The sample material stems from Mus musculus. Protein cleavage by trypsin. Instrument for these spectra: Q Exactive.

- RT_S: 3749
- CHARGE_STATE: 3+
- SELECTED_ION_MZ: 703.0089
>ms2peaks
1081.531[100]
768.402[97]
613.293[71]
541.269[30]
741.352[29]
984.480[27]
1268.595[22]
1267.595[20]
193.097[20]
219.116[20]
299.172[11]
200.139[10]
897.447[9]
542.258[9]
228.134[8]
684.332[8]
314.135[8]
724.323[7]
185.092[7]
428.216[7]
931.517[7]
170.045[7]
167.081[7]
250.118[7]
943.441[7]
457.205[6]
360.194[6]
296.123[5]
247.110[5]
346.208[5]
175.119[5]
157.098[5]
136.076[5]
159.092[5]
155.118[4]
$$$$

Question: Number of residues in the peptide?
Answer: A total of 20 residues.

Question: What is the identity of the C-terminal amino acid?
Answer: That is arginine (R).

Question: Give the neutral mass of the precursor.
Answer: Result 2106.005 Da; calc: (m/z − 1.00728) × 3.

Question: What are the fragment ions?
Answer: 136.076 Imm-Y, 157.098 b1, 167.081 int PS-18, 175.119 y1, 185.092 int PS, 200.139 a2, 228.134 b2, 296.123 int EPS-18, 299.172 b3, 314.135 int EPS, 428.216 b4, 541.269 y9^2, 542.258 b5, 613.293 b6, 684.332 b7, 724.323 b8-17, 741.352 b8, 768.402 y6, 897.447 b10, 984.480 y8, 1081.531 y9, 1267.595 y11, 1268.595 y11 M+1

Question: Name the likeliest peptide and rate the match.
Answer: (cam)-VAAENAAGVGEPSEPSVFYR, 0.90